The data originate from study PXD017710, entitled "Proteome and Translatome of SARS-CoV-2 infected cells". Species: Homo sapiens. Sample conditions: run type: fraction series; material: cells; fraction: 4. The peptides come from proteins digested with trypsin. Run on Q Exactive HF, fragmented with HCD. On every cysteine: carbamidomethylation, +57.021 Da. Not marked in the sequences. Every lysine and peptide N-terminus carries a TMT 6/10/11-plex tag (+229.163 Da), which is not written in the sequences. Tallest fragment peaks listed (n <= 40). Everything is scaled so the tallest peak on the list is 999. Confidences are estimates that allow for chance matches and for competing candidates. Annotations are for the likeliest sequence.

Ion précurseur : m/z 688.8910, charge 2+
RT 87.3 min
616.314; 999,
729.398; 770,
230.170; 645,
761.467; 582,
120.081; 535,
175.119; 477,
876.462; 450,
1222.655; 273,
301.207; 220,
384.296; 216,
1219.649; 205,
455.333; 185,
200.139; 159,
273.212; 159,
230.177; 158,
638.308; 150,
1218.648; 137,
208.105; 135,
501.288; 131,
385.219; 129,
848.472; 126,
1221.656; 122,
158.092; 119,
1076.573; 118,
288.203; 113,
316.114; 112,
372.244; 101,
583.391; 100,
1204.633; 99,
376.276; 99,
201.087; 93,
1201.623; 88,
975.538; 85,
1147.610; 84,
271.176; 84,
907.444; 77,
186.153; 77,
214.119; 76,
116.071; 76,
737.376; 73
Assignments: 175.119 -> y1, 288.203 -> y2, 761.467 -> y6, 1076.573 -> y9, 301.207 -> b1, 372.244 -> b2, 501.288 -> b3, 616.314 -> b4, 729.398 -> b5, 876.462 -> b6, 975.538 -> b7, 158.092 -> y1-NH3, 271.176 -> y2-NH3, 385.219 -> y3-NH3, 273.212 -> a1, 848.472 -> a6, 201.087 -> int. AE, 214.119 -> int. VN, 316.114 -> int. AED, 120.081 -> Imm-F, 230.170 -> cleaved tag
Sequence: AAEDLFVNIR
Estimated confidence: 0.99
Theoretical neutral mass: 1375.7663 Da; Precursor mass error: +0.9 ppm; Bond coverage: 9 of 9; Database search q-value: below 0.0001; Protein: Nck-associated protein 1 (NCKAP1, Q9Y2A7); Neutral mass: 1375.767 Da; Stretches of unproven order: none